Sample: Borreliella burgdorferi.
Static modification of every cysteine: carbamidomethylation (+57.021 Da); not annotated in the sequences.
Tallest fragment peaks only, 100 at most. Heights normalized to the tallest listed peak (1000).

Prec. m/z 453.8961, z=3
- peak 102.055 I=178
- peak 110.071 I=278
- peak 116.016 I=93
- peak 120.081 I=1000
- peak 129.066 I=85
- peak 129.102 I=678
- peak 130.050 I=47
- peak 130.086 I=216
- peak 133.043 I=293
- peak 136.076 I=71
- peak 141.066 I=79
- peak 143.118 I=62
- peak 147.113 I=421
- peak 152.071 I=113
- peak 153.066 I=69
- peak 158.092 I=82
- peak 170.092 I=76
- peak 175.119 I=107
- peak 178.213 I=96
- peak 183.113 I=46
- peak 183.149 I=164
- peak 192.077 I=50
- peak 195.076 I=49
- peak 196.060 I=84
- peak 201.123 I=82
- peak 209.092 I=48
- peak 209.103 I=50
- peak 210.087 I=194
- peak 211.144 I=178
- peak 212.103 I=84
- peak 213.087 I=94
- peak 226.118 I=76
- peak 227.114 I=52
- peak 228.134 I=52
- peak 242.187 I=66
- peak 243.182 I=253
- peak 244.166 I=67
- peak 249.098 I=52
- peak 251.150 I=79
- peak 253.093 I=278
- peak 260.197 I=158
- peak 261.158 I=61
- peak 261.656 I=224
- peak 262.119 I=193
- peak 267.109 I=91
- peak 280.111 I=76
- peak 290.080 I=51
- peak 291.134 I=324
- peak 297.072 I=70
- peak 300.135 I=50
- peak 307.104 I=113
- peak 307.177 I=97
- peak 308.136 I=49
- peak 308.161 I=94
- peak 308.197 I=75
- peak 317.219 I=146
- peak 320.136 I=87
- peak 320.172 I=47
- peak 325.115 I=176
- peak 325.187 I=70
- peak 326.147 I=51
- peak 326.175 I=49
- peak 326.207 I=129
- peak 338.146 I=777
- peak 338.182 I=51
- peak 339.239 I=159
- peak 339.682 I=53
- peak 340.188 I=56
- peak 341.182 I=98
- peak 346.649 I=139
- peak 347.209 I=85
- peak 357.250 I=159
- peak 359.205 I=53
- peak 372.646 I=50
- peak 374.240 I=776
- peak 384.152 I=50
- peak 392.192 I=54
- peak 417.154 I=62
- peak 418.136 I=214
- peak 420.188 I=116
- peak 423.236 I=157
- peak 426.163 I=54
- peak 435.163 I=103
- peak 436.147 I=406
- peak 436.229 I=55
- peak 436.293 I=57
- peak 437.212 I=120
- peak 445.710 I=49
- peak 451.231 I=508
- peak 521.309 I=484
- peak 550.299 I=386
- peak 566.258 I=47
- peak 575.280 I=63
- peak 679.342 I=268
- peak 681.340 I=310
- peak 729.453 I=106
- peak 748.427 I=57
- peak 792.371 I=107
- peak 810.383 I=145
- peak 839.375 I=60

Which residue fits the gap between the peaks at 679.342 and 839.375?
Gap 160.033: cysteine (C) with carbamidomethylation, residue mass 160.031.

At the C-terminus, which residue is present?
Lysine, symbol K.

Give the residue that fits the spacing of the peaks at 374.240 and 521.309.
They sit 147.069 apart, and that matches phenylalanine (F) (residue mass 147.068).

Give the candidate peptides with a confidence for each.
AEHIVECFGGIK (0.99)

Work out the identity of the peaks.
{"y1": 147.113, "y2": 260.197, "y3": 317.219, "y4": 374.240, "y5": 521.309, "y5^2": 261.158, "y6": 681.340, "y7": 810.383, "b3": 338.146, "b4": 451.231, "b4^2": 226.118, "b5": 550.299, "b6": 679.342, "b7": 839.375, "b7^2": 420.188, "y1-H2O": 129.102, "y1-NH3": 130.086, "y2-H2O": 242.187, "y7-H2O": 792.371, "b3-H2O": 320.136, "a4": 423.236, "int GGI": 228.134, "int EH-H2O": 249.098, "int HI": 251.150, "int FGG": 262.119, "int EH": 267.109, "int EC": 290.080, "imm E": 102.055, "imm H": 110.071, "imm F": 120.081, "imm C(cam)": 133.043}

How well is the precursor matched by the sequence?
The computed m/z is 453.8957; the error is therefore +0.9 ppm.